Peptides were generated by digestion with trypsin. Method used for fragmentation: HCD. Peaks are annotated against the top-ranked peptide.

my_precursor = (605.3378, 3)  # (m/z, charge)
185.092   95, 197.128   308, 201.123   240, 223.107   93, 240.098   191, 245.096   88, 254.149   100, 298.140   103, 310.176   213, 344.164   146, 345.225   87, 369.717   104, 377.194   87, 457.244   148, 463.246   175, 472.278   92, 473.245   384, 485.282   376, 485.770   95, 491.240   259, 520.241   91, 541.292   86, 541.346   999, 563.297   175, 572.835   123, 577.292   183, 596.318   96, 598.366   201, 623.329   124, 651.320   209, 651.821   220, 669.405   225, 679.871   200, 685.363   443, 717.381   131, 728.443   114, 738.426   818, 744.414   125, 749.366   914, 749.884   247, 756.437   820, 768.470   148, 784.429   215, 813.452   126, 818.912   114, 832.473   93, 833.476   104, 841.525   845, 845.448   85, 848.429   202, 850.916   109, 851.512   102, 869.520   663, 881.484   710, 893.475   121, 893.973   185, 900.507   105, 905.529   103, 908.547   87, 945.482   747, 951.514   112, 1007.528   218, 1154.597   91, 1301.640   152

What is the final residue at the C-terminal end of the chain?
Arginine, symbol R.

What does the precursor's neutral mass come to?
From (m/z − 1.00728) × 3 we get 1812.992 Da.

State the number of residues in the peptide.
Residues: 17.

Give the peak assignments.
m/z 749.366: y7
m/z 841.525: a8
m/z 756.437: b7
m/z 738.426: b7-H2O
m/z 945.482: y9
m/z 881.484: y9-CH4SO
m/z 869.520: b8
m/z 685.363: y7-CH4SO
m/z 473.245: y9²⁺
m/z 485.282: b4
m/z 669.405: b6
m/z 784.429: y8-CH4SO
m/z 848.429: y8
m/z 598.366: b5
m/z 563.297: y5
m/z 728.443: a7
m/z 369.717: b7-H2O²⁺
m/z 851.512: b8-H2O
m/z 254.149: internal PVG
m/z 345.225: y3

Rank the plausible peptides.
RTNILASIPVGEAM[Oxidation]LGR
ID confidence: high, 99%
Other contenders: -
Likely also present: ISDPVM[Oxidation]FGHAVSVFYK/3 at m/z 604.97, with b2 201.123, y2 310.176, y3 457.244, y7 813.452, y9 1007.528, y10 1154.597, y11 1301.640